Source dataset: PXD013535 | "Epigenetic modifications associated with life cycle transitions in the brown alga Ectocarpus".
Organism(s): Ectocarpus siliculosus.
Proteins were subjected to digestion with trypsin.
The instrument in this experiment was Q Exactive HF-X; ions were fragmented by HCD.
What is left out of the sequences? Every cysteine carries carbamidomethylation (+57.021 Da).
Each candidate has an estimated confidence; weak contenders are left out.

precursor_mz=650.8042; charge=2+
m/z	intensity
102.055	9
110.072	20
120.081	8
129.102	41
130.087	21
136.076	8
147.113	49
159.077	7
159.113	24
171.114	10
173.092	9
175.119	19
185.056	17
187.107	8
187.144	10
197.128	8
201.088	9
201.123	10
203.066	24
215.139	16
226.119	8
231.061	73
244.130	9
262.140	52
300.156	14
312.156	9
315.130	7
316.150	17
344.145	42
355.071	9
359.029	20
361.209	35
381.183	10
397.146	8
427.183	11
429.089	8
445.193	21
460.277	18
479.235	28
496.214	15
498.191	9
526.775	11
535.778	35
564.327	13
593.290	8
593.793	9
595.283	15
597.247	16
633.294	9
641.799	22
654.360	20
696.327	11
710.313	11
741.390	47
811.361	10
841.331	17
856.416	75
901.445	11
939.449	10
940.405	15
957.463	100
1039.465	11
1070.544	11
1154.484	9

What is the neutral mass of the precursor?
(m/z − 1.00728) × 2 = 1299.594 Da.

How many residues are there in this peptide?
12 residues in total.

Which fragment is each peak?
| m/z | ion |
|---|---|
| 147.11 | y1 |
| 262.14 | y2 |
| 361.21 | y3 |
| 460.28 | y4 |
| 654.36 | y6 |
| 741.39 | y7 |
| 856.42 | y8 |
| 957.46 | y9 |
| 479.24 | y9^2+ |
| 1070.54 | y10 |
| 535.78 | y10^2+ |
| 593.29 | y11^2+ |
| 231.06 | b2 |
| 344.15 | b3 |
| 445.19 | b4 |
| 841.33 | b8 |
| 940.41 | b9 |
| 1039.47 | b10 |
| 129.10 | y1-18 |
| 130.09 | y1-17 |
| 244.13 | y2-18 |
| 939.45 | y9-18 |
| 526.78 | y10-18^2+ |
| 427.18 | b4-18 |
| 203.07 | a2 |
| 316.15 | a3 |
| 641.80 | precursor-18^2+ |
| 187.14 | LT-28 internal |
| 197.13 | LT-18 internal |
| 215.14 | LT internal |
| 397.15 | DSGH internal |
| 110.07 | Imm-H |
| 593.79 | y11^2+ iso1 |

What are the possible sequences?
DDLTDSGHVVDK, 99%